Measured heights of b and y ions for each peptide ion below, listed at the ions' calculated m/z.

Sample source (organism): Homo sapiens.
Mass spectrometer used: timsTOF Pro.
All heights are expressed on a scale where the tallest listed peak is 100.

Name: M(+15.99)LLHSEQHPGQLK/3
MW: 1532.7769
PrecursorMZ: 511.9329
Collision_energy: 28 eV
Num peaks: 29
260.197 11 y2
261.127 12 b2
271.668 18 y5^2
340.198 10 y6^2
364.176 11 b6^2
374.211 8 b3
388.255 10 y3
404.227 16 y7^2
428.205 9 b7^2
445.277 14 y4
468.749 9 y8^2
496.735 11 b8^2
511.270 9 b4
512.265 43 y9^2
542.330 100 y5
573.772 18 b10^2
580.794 34 y10^2
598.302 7 b5
637.336 7 y11^2
637.801 31 b11^2
679.389 15 y6
693.878 7 y12^2
694.343 10 b12^2
727.344 12 b6
807.447 6 y7
855.403 17 b7
936.490 7 y8
992.462 7 b8
1023.522 15 y9

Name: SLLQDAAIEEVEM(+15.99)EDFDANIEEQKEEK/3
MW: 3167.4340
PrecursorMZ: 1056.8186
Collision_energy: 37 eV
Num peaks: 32
314.207 71 b3
405.198 36 y3
442.266 55 b4
533.293 48 y4
557.293 77 b5
573.786 72 y9^2
609.304 90 y10^2
628.330 52 b6
661.352 19 y5
666.818 59 y11^2
699.367 100 b7
740.352 70 y12^2
790.394 44 y6
797.865 44 y13^2
812.451 51 b8
919.437 51 y7
935.904 55 y15^2
941.494 51 b9
1000.425 70 y16^2
1032.521 53 y8
1070.536 36 b10
1114.481 67 y18^2
1146.564 98 y9
1169.605 25 b11
1179.002 83 y19^2
1235.544 63 y20^2
1271.063 36 y21^2
1306.581 44 y22^2
1332.628 42 y11
1364.095 31 y23^2
1428.124 33 y24^2
1484.666 9 y25^2

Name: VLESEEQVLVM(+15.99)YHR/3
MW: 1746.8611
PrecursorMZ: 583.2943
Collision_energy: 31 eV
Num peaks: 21
312.178 55 y2
342.202 43 b3
417.718 55 y6^2
429.234 43 b4
475.241 54 y3
531.282 77 y8^2
558.277 52 b5
595.803 58 y9^2
622.277 100 y4
660.324 56 y10^2
687.320 18 b6
703.840 48 y11^2
721.345 56 y5
815.378 31 b7
824.904 47 y13^2
834.429 40 y6
933.497 47 y7
1027.531 8 b9
1061.556 38 y8
1126.599 32 b10
1190.599 19 y9

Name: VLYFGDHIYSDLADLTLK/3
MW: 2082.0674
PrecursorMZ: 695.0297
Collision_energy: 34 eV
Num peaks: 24
260.197 100 y2
361.245 48 y3
376.223 47 b3
474.329 50 y4
523.292 43 b4
554.777 26 b9^2
589.356 29 y5
626.345 18 y11^2
660.393 27 y6
694.875 52 y12^2
712.348 31 b12^2
752.388 43 y13^2
773.477 8 y7
780.899 49 y14^2
832.399 15 b7
854.433 43 y15^2
888.504 8 y8
935.965 94 y16^2
945.483 20 b8
975.536 56 y9
992.507 22 y17^2
1138.599 78 y10
1251.683 9 y11
1310.605 38 b11

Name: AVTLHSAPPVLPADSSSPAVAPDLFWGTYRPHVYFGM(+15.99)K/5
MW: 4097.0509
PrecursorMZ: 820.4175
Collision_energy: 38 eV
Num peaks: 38
294.148 36 y2
340.690 31 b7^2
351.170 23 y3
389.216 78 b8^2
437.743 44 b9^2
487.277 33 b10^2
498.238 55 y4
522.303 29 b5
543.819 10 b11^2
609.336 59 b6
657.327 22 y10^2
661.301 5 y5
680.373 100 b7
707.850 22 y11^2
736.361 32 y12^2
760.370 28 y6
777.425 20 b8
829.401 25 y13^2
874.478 23 b9
902.935 32 y14^2
959.477 15 y15^2
973.547 60 b10
994.482 21 y8
1016.991 19 y16^2
1033.549 29 b22^2
1065.517 63 y17^2
1086.631 33 b11
1101.036 10 y18^2
1150.570 24 y19^2
1150.583 28 y9
1186.088 11 y20^2
1234.615 33 y21^2
1278.131 14 y22^2
1321.647 6 y23^2
1369.747 9 b14
1414.694 31 y11
1422.676 12 y25^2
1471.715 17 y12

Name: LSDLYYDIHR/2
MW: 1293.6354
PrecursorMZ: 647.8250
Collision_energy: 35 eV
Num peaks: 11
201.123 22 b2
312.178 12 y2
316.150 34 b3
425.262 100 y3
540.289 25 y4
592.298 19 b5
703.352 33 y5
866.416 57 y6
979.500 22 y7
1094.526 26 y8
1181.559 37 y9

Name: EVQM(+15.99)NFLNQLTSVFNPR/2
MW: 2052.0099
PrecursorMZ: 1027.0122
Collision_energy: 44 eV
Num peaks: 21
272.172 65 y2
357.177 21 b3
386.215 39 y3
504.212 8 b4
533.283 100 y4
618.255 15 b5
632.352 25 y5
719.383 42 y6
765.324 19 b6
820.431 26 y7
878.408 34 b7
933.515 23 y8
992.451 16 b8
1061.574 43 y9
1120.509 15 b9
1175.617 9 y10
1233.593 28 b10
1288.701 5 y11
1334.641 4 b11
1520.741 8 b13
1549.812 20 y13

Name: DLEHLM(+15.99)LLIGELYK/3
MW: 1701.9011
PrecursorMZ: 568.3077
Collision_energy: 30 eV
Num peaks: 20
310.176 100 y2
361.708 26 y6^2
378.173 23 b6^2
423.260 32 y3
495.220 18 b4
548.310 19 y9^2
552.303 19 y4
576.310 23 b10^2
608.304 29 b5
609.324 36 y5
673.381 19 y11^2
722.408 38 y6
737.902 20 y12^2
755.339 55 b6
794.444 13 y13^2
835.492 6 y7
868.423 8 b7
948.576 3 y8
981.507 4 b8
1208.696 7 y10

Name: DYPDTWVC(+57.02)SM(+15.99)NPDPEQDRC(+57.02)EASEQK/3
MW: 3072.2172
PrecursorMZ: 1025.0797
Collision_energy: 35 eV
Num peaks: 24
279.098 10 b2
376.150 100 b3
491.177 31 b4
491.246 38 y4
504.232 49 y8^2
592.225 31 b5
738.823 95 y12^2
778.304 29 b6
796.336 49 y13^2
844.863 28 y14^2
877.373 50 b7
901.884 20 y15^2
975.402 34 y16^2
1007.457 42 y8
1018.918 39 y17^2
1037.403 41 b8
1098.933 50 y18^2
1124.435 55 b9
1148.467 61 y19^2
1241.507 27 y20^2
1349.544 49 y22^2
1398.071 19 y23^2
1400.034 21 b23^2
1476.638 15 y12